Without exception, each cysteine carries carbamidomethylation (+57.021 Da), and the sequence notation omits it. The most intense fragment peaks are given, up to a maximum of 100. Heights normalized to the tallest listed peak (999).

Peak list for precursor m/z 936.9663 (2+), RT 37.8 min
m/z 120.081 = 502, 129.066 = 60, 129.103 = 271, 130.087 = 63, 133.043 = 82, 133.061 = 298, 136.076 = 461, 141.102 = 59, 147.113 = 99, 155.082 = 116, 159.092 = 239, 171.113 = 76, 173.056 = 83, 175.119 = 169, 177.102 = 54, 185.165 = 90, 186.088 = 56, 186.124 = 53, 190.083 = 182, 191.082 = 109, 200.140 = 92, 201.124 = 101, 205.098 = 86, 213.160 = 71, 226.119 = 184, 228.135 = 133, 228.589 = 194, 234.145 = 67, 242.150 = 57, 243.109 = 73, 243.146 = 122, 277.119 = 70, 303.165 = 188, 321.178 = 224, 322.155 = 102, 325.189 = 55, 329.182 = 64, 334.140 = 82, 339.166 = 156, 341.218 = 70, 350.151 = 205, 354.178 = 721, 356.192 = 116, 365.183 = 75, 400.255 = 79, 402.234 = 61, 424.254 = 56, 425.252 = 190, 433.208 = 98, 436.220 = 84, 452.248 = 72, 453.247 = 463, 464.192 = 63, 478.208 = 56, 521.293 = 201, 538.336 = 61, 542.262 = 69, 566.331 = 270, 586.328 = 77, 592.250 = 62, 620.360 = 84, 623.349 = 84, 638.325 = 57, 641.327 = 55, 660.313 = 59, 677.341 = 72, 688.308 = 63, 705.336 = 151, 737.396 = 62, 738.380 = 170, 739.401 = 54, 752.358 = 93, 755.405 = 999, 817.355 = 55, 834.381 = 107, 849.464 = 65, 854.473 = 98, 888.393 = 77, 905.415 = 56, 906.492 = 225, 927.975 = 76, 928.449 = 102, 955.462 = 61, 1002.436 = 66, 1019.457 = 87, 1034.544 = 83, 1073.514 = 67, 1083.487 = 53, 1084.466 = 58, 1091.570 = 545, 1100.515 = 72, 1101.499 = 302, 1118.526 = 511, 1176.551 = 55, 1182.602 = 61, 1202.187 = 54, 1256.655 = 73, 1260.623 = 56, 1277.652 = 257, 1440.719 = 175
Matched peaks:
133.061  y_1
190.083  y_2
303.165  y_3
402.234  y_4
755.405  y_8
854.473  y_9
350.151  b_2
478.208  b_3
592.250  b_4
705.336  b_5
834.381  b_6
905.415  b_7
1019.457  b_8
1118.526  b_9
173.056  y_2-NH3
641.327  y_7-NH3
738.380  y_8-NH3
688.308  b_5-NH3
817.355  b_6-NH3
888.393  b_7-NH3
1002.436  b_8-NH3
1100.515  b_9-H2O
1101.499  b_9-NH3
322.155  a_2
677.341  a_5
928.449  parent-NH3++
226.119  int(PGA)
325.189  int(VPGA)
341.218  int(QVL)
354.178  int(PGAQ)
356.192  int(QNL)
453.247  int(PGAQV)
566.331  int(PGAQVL)
136.076  Imm-Y
159.092  Imm-W
Interpretation: YWQNLEANVPGAQVLGN [firm, 99%]
Modifications: none
Elemental formula: C84H125N23O26
Theoretical neutral mass: 1871.9166 Da
Error: +0.8 ppm
Matched intensity: 49%
Backbone bonds with an ion: 12 of 16
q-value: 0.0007
Observed mass: 1871.918 Da
Termini: one end was not made by the enzyme
Order not fixed by the main ion series: Y1-W2, P10-Q13

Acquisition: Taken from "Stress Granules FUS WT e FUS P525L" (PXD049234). The origin of the sample is Homo sapiens. Conditions of this sample: material: stress granule immunoprecipitate; genotype: FUS wild type; treatment: anti-GFP pull-down (GFP-G3BP1); stress: sodium arsenite 0.5 mM. Proteins were digested with trypsin. Data were collected with HCD fragmentation on Orbitrap Exploris 480.